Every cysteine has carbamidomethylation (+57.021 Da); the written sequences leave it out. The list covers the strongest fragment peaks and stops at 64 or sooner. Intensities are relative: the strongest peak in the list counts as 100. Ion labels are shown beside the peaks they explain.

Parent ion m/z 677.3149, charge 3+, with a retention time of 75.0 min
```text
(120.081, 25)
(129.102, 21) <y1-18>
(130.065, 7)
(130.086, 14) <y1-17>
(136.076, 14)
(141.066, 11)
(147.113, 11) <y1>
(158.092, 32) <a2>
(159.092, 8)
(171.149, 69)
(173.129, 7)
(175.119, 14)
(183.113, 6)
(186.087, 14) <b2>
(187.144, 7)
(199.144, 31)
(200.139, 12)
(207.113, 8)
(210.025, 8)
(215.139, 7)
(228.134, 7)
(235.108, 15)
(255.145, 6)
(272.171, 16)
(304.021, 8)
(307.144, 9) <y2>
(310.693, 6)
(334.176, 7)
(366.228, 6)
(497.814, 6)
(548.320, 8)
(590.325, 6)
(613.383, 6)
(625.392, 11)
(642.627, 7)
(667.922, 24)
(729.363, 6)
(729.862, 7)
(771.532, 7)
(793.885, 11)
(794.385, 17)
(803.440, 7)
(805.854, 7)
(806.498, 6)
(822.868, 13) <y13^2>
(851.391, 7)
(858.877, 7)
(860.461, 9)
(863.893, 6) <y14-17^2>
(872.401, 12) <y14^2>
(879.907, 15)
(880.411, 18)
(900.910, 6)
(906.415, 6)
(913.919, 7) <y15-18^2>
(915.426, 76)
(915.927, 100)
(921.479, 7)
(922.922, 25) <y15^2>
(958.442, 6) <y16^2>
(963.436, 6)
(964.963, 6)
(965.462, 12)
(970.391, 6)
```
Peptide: NATVNILEEMNLTELCK with a calcium ion in place of two protons (+37.947 Da); the site is not settled (toss-up)
Observed mass: 2028.923 Da

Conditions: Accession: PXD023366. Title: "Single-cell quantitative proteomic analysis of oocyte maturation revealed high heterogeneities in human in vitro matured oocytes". Source organism: Homo sapiens. The digestion used trypsin. Fragmentation: HCD; instrument: Q Exactive HF.